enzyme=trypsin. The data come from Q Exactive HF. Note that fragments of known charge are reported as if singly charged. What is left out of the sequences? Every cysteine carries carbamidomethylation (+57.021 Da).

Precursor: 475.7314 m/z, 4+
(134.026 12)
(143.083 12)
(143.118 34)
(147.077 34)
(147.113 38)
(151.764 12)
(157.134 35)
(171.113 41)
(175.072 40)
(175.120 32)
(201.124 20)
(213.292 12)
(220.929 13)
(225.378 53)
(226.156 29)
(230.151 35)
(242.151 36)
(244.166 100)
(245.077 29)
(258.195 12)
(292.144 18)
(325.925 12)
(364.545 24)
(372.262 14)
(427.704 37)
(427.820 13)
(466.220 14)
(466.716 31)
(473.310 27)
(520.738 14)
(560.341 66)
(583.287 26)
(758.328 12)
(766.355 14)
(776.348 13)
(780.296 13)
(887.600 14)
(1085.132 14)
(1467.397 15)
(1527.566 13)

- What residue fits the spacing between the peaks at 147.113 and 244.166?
  The gap is 97.053, which matches proline (P), residue mass 97.053.

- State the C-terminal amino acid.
  Lysine (K)

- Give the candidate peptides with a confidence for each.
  {"TKTHDVGDEGGNESTKPK": "99%"}

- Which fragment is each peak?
  244.166 is y2; 560.341 is y5; 147.113 is y1; 427.704 is b8^2; 230.151 is b2; 226.156 is y2-H2O; 473.310 is y4; 583.287 is b5; 292.144 is b5^2; 520.738 is b10^2; 372.262 is y3

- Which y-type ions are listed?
  y1, y2, y3, y4 and y5.